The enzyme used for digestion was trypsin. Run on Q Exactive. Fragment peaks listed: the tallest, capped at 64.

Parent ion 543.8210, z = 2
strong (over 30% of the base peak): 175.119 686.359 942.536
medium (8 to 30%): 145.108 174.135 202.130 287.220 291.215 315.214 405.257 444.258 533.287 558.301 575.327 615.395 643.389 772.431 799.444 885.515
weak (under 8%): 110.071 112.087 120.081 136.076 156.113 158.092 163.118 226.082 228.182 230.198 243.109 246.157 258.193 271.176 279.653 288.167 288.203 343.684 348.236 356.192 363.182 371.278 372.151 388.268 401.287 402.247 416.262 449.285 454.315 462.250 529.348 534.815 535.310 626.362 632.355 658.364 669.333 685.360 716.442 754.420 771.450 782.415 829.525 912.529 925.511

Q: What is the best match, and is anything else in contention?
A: {"(itraq4)-GLENQLLR": "near certain"}

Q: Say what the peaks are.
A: 175.119 y1 +R, 288.203 y2 +L, 401.287 y3 +L, 529.348 y4 +Q, 643.389 y5 +N, 772.431 y6 +E, 885.515 y7 +L, 202.130 b1 +(itraq4)-G, 315.214 b2 +L, 444.258 b3 +E, 558.301 b4 +N, 686.359 b5 +Q, 799.444 b6 +L, 912.529 b7 +L, 158.092 y1-NH3, 271.176 y2-NH3, 626.362 y5-NH3, 754.420 y6-H2O, 669.333 b5-NH3, 782.415 b6-NH3, 174.135 a1, 287.220 a2, 416.262 a3, 658.364 a5, 771.450 a6, 534.815 precursor-H2O^2, 535.310 precursor-NH3^2, 243.109 int NQ, 356.192 int NQL, 372.151 int ENQ, 112.087 immonium R-NH3, 145.108 intact tag